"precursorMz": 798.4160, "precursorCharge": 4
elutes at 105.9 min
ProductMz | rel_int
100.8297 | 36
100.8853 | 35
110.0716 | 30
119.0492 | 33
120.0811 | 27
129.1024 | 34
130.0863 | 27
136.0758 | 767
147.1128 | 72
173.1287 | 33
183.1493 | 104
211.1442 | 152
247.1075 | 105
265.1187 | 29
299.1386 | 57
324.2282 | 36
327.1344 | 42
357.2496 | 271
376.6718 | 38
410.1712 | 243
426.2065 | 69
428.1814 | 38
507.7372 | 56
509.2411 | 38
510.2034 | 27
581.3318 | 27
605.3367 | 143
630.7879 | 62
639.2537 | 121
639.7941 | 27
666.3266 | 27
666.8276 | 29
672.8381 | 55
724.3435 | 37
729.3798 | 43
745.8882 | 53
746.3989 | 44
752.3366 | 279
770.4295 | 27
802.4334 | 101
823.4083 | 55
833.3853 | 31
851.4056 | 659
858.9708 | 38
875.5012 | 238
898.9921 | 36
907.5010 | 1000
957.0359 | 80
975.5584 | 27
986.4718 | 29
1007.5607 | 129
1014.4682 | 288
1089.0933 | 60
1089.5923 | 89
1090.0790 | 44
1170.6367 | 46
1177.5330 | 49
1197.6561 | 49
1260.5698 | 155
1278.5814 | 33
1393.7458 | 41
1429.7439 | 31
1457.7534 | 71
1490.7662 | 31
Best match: HGWEELVYYTVPLIQEM[Oxidation]ESRIMIPLK
Posterior probability: 70%
Runners-up: HGWEELVYYTVPLIQEMESRIM[Oxidation]IPLK, 30%
The doubt is over which residue is modified.
Observed mass: 3189.635 Da
Interpreted peaks for the leading candidate: Imm-H 110.0716; y1-H2O 129.1024; y1-NH3 130.0863; Imm-Y 136.0758; y1 147.1128; int PL-CO 183.1493; int PL 211.1442; int YT-H2O 247.1075; int YT 265.1187; int YY-CO 299.1386; int PLI 324.2282; int YY 327.1344; y3 357.2496; b6++ 376.6718; int YYT-H2O 410.1712; b7++ 426.2065; int YYT 428.1814; b8++ 507.7372; int PLIQE 581.3318; y15+++ 605.3367; b10-H2O++ 630.7879; b5 639.2537; b10++ 639.7941; a6 724.3435; y12++ 745.8882; b6 752.3366; y13-CH4SO++ 770.4295; y13++ 802.4334; a7 823.4083; b7 851.4056; y14++ 858.9708; y15-CH4SO++ 875.5012; y15-NH3++ 898.9921; y15++ 907.5010; y16++ 957.0359; y17-CH4SO++ 975.5584; a8 986.4718; y17++ 1007.5607; b8 1014.4682; y18++ 1089.0933; y18++ M+1 1089.5923; b9 1177.5330; b10-H2O 1260.5698; b10 1278.5814; y12 1490.7662

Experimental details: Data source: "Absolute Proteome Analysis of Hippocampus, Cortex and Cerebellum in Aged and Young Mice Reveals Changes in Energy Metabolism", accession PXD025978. Material from Mus musculus was analysed. Experimental condition: strain: C57BL/10J; extract: SDS lysate, MED FASP LysC and trypsin digest. The digestion used trypsin. Setup: Q Exactive HF, HCD.